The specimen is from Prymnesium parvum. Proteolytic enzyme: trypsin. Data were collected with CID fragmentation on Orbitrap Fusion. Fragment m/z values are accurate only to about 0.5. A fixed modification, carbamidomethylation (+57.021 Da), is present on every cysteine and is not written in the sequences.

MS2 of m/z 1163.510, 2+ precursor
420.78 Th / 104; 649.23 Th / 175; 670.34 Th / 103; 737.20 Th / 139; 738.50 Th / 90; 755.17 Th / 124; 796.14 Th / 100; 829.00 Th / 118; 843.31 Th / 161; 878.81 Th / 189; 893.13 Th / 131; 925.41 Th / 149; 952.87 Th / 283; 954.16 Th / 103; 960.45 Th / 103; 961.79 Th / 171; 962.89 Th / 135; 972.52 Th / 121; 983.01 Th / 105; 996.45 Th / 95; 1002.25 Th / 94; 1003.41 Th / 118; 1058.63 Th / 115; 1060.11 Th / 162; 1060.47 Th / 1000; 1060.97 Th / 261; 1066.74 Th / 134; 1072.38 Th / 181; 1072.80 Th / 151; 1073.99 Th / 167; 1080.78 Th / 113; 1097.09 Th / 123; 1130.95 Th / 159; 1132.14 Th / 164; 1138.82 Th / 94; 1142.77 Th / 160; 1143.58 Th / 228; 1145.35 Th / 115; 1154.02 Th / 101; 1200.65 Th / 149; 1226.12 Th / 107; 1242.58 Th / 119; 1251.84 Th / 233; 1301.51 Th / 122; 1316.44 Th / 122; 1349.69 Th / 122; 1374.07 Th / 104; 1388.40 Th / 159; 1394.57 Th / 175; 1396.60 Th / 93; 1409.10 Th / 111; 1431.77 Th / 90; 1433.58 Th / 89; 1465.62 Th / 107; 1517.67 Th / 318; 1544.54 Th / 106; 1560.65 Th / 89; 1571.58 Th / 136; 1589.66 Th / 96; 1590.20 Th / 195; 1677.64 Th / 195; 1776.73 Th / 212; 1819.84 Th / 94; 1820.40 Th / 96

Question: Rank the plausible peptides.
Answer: TGVEYVCESTGAFTSTESCLK (prob. 0.99)

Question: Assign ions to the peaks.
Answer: b6 at 649.23, y6 at 737.20, y8 at 925.41, y9 at 1072.38, y10 at 1143.58, y11 at 1200.65, y12 at 1301.51, y13 at 1388.40, y14 at 1517.67, b15-H2O at 1571.58, b15 at 1589.66, y15 at 1677.64, y16 at 1776.73, b17 at 1819.84